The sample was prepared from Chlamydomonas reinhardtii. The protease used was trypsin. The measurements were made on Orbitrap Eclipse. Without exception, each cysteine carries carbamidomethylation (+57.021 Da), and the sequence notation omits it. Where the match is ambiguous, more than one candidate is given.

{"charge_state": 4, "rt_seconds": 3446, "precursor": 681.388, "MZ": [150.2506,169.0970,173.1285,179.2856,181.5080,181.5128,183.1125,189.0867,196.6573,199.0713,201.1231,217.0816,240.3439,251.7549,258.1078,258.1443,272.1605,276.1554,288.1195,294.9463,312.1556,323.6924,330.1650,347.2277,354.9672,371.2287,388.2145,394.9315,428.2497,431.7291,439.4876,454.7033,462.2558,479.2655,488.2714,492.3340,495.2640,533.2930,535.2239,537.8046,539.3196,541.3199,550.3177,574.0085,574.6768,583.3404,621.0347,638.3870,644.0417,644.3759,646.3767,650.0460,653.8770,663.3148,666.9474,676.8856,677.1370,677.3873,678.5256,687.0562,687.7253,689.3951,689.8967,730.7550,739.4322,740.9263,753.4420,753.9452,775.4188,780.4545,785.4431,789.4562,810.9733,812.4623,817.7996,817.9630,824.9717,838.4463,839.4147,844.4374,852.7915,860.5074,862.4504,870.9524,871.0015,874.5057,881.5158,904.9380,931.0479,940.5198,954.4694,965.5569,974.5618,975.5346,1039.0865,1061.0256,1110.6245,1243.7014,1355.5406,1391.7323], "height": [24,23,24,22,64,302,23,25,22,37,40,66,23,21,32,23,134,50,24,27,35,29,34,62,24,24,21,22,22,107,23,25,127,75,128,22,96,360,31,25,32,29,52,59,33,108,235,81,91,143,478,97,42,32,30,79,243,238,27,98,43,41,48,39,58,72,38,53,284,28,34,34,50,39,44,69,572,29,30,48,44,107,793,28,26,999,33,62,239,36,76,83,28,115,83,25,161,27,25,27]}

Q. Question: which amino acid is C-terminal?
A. Lysine, symbol K.

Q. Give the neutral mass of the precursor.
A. Subtract 1.00728 from the m/z and multiply the result by 4: 2721.523 Da.

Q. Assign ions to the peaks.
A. 347.2277 y3; 462.2558 y4; 533.2930 y5; 646.3767 y6; 323.6924 y6++; 775.4188 y7; 388.2145 y7++; 862.4504 y8; 431.7291 y8++; 975.5346 y9; 488.2714 y9++; 537.8046 y10++; 817.7996 y23+++; 272.1605 b3; 371.2287 b4; 428.2497 b5; 812.4623 b8; 940.5198 b9; 1110.6245 b11; 740.9263 b14++; 789.4562 b15++; 824.9717 b16++; 550.3177 b16+++; 874.5057 b17++; 583.3404 b17+++; 931.0479 b18++; 621.0347 b18+++; 974.5618 b19++; 650.0460 b19+++; 1039.0865 b20++; 730.7550 b21+++; 258.1443 y5-H2O++; 844.4374 y8-H2O; 479.2655 y9-H2O++; 780.4545 b15-H2O++; 965.5569 b19-H2O++; 676.8856 precursor-H2O++++; 677.1370 precursor-NH3++++; 169.0970 PA internal; 173.1285 LS-CO internal; 183.1125 LS-H2O internal; 189.0867 SE-CO internal; 199.0713 SE-H2O internal; 201.1231 LS internal; 217.0816 SE internal; 288.1195 ADT internal; 312.1556 LSE-H2O internal; 330.1650 LSE internal; 677.3873 precursor-NH3++++ isotope

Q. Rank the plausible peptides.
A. TGIVGLRDQGIKELPAVLSEIADTVK
Match probability: 99%

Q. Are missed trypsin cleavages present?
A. The sequence shows 2: after R7 and K12.

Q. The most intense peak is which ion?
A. The peak at m/z 874.5057 is assigned to b17++, which represents the first 17 residues (TGIVGLRDQGIKELPAV), charge 2+.

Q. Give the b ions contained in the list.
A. b3, b4, b5, b8, b9, b11, b14, b15, b16, b17, b18, b19, b20 and b21.

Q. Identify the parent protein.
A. Disease resistance R13L4/SHOC-2-like LRR domain-containing protein (CHLRE_12g503600v5, A0A2K3D326), residues 37 to 62.